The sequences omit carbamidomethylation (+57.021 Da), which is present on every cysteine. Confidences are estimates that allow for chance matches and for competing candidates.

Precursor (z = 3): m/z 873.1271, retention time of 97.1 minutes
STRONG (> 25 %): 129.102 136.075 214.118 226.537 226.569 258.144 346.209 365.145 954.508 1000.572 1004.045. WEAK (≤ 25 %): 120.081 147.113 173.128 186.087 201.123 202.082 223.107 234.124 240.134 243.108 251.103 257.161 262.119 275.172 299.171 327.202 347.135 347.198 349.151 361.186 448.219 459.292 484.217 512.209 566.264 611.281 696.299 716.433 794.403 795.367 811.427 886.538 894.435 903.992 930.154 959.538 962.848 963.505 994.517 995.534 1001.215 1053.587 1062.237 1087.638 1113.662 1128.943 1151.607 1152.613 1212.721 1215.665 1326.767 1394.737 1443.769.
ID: YSNFVVTVEDHNVLNGLGSLIAQK
ID confidence: 0.99
Close rivals: nothing close
Mods: none
Formula: C117H185N31O37
Calculated mass: 2616.3548 Da
Precursor mass error: +1.8 ppm
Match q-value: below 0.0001
From protein: Transketolase (Ferpe_1960, H9UER5)
Taxon: Fervidobacterium pennivorans
Measured neutral mass: 2616.359 Da
Ions assigned: {"Imm-Y": 136.075, "int NV": 214.118, "y3": 346.209, "y19²⁺": 1004.045, "y10": 1000.572, "y18²⁺": 954.508, "b3": 365.145, "y2-NH3": 258.144, "y1-H2O": 129.102, "y9": 886.538, "a2": 223.107, "Imm-F": 120.081, "y11": 1113.662, "y7": 716.433, "y20²⁺": 1053.587, "y1": 147.113, "b4": 512.209, "a4": 484.217, "int NF-CO": 234.124, "b3-H2O": 347.135, "int NVL": 327.202, "b2": 251.103, "int SNF": 349.151, "int VT": 201.123, "int NF": 262.119, "y4": 459.292, "int VT-CO": 173.128, "int NFV": 361.186, "y19-NH3²⁺": 995.534, "y13": 1326.767, "y2": 275.172, "int SNFV": 448.219, "y17²⁺": 903.992, "b5": 611.281, "int SN": 202.082, "y12": 1212.721, "y2-H2O": 257.161}

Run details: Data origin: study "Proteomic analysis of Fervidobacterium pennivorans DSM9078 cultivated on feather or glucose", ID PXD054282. The sample was prepared from Fervidobacterium pennivorans DSM 9078. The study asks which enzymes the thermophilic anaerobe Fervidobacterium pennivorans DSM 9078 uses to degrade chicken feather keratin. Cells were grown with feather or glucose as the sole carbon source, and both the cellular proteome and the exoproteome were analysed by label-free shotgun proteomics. Conditions of this sample: strain: DSM 9078; genome: CP003260. Protease: trypsin. The instrument in this experiment was Orbitrap Exploris 480.